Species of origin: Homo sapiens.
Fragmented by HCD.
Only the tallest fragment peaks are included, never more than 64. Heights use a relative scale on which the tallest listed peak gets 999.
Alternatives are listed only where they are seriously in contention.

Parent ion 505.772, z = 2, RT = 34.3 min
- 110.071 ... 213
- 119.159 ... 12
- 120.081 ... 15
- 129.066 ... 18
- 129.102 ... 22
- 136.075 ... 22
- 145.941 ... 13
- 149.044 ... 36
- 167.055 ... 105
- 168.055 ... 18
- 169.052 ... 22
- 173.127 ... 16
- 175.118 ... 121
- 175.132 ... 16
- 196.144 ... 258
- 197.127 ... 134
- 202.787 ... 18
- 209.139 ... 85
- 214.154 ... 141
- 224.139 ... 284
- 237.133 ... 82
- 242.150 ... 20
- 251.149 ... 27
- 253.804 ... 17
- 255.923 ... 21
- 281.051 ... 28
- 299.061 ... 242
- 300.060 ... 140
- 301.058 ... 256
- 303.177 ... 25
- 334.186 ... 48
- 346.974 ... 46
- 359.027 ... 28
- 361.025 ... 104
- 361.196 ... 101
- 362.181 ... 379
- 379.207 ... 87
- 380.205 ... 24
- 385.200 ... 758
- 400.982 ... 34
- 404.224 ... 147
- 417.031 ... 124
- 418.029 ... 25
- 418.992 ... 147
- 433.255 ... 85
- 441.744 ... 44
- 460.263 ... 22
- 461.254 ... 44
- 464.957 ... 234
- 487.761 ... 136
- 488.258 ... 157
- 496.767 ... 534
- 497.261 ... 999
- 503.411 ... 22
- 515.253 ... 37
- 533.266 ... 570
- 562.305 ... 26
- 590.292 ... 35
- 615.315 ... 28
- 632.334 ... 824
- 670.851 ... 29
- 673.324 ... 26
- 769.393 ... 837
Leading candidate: QLHVETQR - 99%
Measured neutral mass: 1009.529 Da
Residues whose order the peaks leave open: none
Fragment ions: 175.118 = y1+, 303.177 = y2+, 404.224 = y3+, 533.266 = y4+, 632.334 = y5+, 769.393 = y6+, 385.200 = y6++, 441.744 = y7++, 242.150 = b2+, 379.207 = b3+, 515.253 = y4-H2O+, 224.139 = b2-H2O+, 361.196 = b3-H2O+, 362.181 = b3-NH3+, 460.263 = b4-H2O+, 461.254 = b4-NH3+, 590.292 = b5-NH3+, 214.154 = a2+, 496.767 = parent-H2O++, 497.261 = parent-NH3++, 209.139 = internal HV-CO, 237.133 = internal HV, 251.149 = internal LH, 110.071 = Imm-H